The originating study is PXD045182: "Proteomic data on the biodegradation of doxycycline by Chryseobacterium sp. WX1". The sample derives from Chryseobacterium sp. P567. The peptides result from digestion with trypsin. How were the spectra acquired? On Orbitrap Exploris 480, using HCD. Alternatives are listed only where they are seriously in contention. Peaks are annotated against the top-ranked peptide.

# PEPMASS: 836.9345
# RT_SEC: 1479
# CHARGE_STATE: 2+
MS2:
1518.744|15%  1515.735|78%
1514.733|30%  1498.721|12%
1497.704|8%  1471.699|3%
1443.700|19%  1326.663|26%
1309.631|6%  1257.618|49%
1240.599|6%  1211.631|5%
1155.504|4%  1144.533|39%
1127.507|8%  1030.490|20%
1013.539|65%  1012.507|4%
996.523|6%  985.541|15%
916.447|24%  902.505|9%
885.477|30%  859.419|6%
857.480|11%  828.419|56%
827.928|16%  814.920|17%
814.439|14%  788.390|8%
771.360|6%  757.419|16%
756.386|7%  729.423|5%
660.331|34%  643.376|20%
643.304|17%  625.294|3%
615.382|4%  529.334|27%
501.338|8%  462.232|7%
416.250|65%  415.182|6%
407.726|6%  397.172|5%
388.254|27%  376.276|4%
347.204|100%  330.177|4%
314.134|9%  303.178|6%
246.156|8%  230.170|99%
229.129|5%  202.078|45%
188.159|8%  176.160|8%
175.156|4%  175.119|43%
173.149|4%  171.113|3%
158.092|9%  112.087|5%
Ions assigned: 175.119 y1; 246.156 y2; 347.204 y3; 462.232 y4; 660.331 y6; 788.390 y7; 859.419 y8; 916.447 y9; 1030.490 y10; 1144.533 y11; 1257.618 y12; 416.250 b1; 529.334 b2; 643.376 b3; 757.419 b4; 814.439 b5; 885.477 b6; 1013.539 b7; 1211.631 b9; 1326.663 b10; 158.092 y1-17; 229.129 y2-17; 330.177 y3-17; 643.304 y6-17; 771.360 y7-17; 1127.507 y11-17; 1240.599 y12-17; 1309.631 b10-17; 388.254 a1; 501.338 a2; 615.382 a3; 729.423 a4; 857.480 a6; 985.541 a7; 827.928 prec-18^2+; 828.419 prec-17^2+; 314.134 int. PTD; 415.182 int. PTDT; 112.087 immonium R-17; 230.170 intact tag
Possible sequences:
1) [+229.1629]-WLNNGAQPTDTAR | 99%
Modified residues: a TMT 6/10/11-plex tag on the N-terminus; Molecular formula: C69[13C]4H114N21[15N]O23; Matched intensity: 75%; Cleavages seen: 11 of 12; Measured neutral mass: 1671.854 Da; Residues the ladder does not order: P8-T9